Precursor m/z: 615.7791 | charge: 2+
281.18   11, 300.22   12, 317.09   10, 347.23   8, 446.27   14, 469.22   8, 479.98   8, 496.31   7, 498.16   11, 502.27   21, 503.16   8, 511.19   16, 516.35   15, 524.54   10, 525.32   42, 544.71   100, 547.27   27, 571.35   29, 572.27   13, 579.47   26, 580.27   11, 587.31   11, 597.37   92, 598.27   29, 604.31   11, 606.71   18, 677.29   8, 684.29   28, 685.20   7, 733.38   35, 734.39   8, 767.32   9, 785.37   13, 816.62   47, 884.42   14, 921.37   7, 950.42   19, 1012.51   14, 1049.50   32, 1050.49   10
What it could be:
1. SMKVTGEGC(cam)VY: confident, 99%
Mods: carbamidomethylation on C9
Monoisotopic mass: 1229.5420 Da
Intensity explained: 42%
Cleavages seen: 8 of 10
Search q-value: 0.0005
Protein: Alpha-2-macroglobulin (A2M, P01023)
Measured neutral mass: 1229.544 Da
Order taken from the database: S1-M2, G8-C9
Peaks accounted for: y2 at 281.18; b3 at 347.23; b4 at 446.27; y4 at 498.16; b10²⁺ at 525.32; b5 at 547.27; b6-NH3 at 587.31; b6 at 604.31; precursor-H2O²⁺ at 606.71; y6 at 684.29; y6+i at 685.20; b7 at 733.38; b7+i at 734.39; y7-H2O at 767.32; y7 at 785.37; y8 at 884.42; b9 at 950.42; y9 at 1012.51; b10 at 1049.50; b10+i at 1050.49

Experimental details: This one is from Homo sapiens. Experimental condition: method: Orbitrap Fusion Lumos, chymotrypsin digest, CID. The digestion used chymotrypsin. Fragmentation type: CID. The fragment scans are low resolution (about ±0.5 m/z).